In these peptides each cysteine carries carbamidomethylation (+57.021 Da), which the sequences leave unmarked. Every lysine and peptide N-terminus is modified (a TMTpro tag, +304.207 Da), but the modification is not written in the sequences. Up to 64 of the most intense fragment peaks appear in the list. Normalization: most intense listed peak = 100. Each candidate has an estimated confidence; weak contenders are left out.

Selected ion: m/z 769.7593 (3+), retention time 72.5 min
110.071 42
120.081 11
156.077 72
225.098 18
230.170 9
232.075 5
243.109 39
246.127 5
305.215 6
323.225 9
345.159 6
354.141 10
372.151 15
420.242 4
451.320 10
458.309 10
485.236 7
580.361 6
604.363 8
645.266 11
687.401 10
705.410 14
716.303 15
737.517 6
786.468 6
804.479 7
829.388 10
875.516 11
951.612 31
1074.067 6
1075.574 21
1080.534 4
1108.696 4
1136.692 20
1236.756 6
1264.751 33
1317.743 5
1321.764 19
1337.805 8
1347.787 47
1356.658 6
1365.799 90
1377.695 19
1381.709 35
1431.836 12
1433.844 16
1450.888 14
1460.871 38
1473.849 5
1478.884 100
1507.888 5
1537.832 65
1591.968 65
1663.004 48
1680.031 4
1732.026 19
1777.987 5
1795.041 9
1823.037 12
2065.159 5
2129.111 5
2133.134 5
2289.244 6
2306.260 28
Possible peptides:
* KVDGQQTIIACIESH, probability 99%
Mods: only the fixed ones | Molecular formula: C87[13C]14H169N23[15N]4O31S | Error: +0.5 ppm | Intensity explained: 66% | Bonds covered: 12 of 14 | Organism: Rattus norvegicus | Measured neutral mass: 2306.256 Da | Order taken from the database: V2-D3, G4-Q5
Explained peaks:
110.071 42 imm H
120.081 11 n/a
156.077 72 y1
225.098 18 y2-H2O
230.170 9 n/a
232.075 5 AC internal
243.109 39 y2
246.127 5 n/a
305.215 6 cleaved tag
323.225 9 n/a
345.159 6 IAC internal
354.141 10 y3-H2O
372.151 15 y3
420.242 4 n/a
451.320 10 n/a
458.309 10 n/a
485.236 7 y4
580.361 6 n/a
604.363 8 n/a
645.266 11 y5
687.401 10 n/a
705.410 14 n/a
716.303 15 y6
737.517 6 b1
786.468 6 n/a
804.479 7 n/a
829.388 10 y7
875.516 11 n/a
951.612 31 b3
1074.067 6 n/a
1075.574 21 n/a
1080.534 4 n/a
1108.696 4 a5
1136.692 20 b5
1236.756 6 a6
1264.751 33 b6
1317.743 5 n/a
1321.764 19 n/a
1337.805 8 a7
1347.787 47 b7-H2O
1356.658 6 y12
1365.799 90 b7
1377.695 19 n/a
1381.709 35 n/a
1431.836 12 n/a
1433.844 16 n/a
1450.888 14 a8
1460.871 38 b8-H2O
1473.849 5 n/a
1478.884 100 b8
1507.888 5 n/a
1537.832 65 n/a
1591.968 65 b9
1663.004 48 b10
1680.031 4 n/a
1732.026 19 n/a
1777.987 5 n/a
1795.041 9 a11
1823.037 12 b11
2065.159 5 b13
2129.111 5 n/a
2133.134 5 n/a
2289.244 6 n/a
2306.260 28 n/a

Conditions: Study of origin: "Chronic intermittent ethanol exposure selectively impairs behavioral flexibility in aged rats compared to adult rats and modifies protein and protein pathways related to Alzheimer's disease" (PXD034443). The biological source of the sample is Rattus norvegicus. Conditions of this sample: material: hippocampus; time: young adult (8 weeks old at start); tmt mix: ethanol gavage and water gavage rats; fraction: 3. Proteins were subjected to digestion with trypsin. For these measurements the instrument was Q Exactive HF.